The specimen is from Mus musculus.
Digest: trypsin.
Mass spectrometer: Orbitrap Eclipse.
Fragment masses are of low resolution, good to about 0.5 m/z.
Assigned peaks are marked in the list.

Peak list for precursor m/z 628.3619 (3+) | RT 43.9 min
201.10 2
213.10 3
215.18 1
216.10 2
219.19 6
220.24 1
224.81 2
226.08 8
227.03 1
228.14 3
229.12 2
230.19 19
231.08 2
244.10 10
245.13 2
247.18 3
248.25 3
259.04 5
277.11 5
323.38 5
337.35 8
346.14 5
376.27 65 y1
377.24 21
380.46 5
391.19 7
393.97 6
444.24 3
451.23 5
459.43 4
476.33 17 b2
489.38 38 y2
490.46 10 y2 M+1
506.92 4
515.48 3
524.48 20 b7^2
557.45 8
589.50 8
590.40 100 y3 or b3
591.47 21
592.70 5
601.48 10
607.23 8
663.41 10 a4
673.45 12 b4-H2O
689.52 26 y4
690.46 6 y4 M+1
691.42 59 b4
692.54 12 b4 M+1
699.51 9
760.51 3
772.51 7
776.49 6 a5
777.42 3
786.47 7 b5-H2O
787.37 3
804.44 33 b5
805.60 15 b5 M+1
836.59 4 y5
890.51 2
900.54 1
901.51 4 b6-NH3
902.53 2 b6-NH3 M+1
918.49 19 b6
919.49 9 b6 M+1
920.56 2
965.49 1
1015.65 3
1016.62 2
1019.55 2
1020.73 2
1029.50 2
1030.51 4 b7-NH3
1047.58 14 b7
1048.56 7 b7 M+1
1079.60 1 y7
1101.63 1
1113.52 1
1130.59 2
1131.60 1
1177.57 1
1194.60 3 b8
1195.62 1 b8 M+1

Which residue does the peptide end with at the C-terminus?
Lysine, i.e. K.

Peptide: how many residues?
Residues: 12.

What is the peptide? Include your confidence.
(tmt)-FVNTLNEM(ox)VTIK(tmt)
Probability correct: 0.99

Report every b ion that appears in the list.
b2, b4, b5, b6, b7 and b8.

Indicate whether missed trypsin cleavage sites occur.
No missed sites.

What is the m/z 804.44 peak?
m/z 804.44: b5, the first 5 residues (FVNTL), charge 1+.

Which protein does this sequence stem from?
Solute carrier family 15 member 1 (Slc15a1, Q9JIP7), residues 491 to 502; number of other genes with the same peptide: 1.